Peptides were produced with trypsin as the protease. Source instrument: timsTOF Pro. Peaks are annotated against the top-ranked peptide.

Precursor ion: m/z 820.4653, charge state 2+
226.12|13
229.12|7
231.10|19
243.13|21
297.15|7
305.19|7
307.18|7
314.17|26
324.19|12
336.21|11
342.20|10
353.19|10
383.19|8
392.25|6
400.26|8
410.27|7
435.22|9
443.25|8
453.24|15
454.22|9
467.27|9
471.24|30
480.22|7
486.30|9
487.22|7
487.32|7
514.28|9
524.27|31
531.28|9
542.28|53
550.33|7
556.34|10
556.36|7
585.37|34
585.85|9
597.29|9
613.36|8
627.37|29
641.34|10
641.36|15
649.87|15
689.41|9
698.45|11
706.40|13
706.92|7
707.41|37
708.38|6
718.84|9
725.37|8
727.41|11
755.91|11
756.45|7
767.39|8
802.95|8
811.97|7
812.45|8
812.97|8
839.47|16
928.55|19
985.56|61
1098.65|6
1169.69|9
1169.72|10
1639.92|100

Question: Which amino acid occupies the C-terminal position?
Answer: Lysine, symbol K.

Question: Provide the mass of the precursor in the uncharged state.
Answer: 1638.916 Da = 2 × (m/z − 1.00728).

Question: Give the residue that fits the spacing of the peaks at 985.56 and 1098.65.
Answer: The match is leucine or isoleucine (L/I): gap 113.09, residue mass 113.08.

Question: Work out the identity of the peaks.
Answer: 1639.92 is parent; 985.56 is y_9; 542.28 is b_5; 585.37 is y_5; 524.27 is b_5-H2O; 471.24 is b_4; 928.55 is y_8; 641.36 is y_12-NH3(2+); 649.87 is y_12(2+); 453.24 is b_4-H2O; 324.19 is b_3-H2O; 698.45 is y_6; 342.20 is b_3; 486.30 is y_4; 1169.69 is y_11; 443.25 is a_4; 400.26 is y_7(2+); 229.12 is b_2; 1098.65 is y_10

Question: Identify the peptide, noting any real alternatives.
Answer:
#1 EVLEALGETLVNKPK | confident, 99%

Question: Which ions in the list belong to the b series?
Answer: b2, b3, b4 and b5.

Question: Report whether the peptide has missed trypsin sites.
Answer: No missed sites.

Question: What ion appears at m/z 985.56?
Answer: m/z 985.56 is assigned as y_9, that is, the last 9 residues (GETLVNKPK), charge 1+.

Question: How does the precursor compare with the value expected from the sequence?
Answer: The m/z should be 820.4669 in theory, so the error is -1.9 ppm.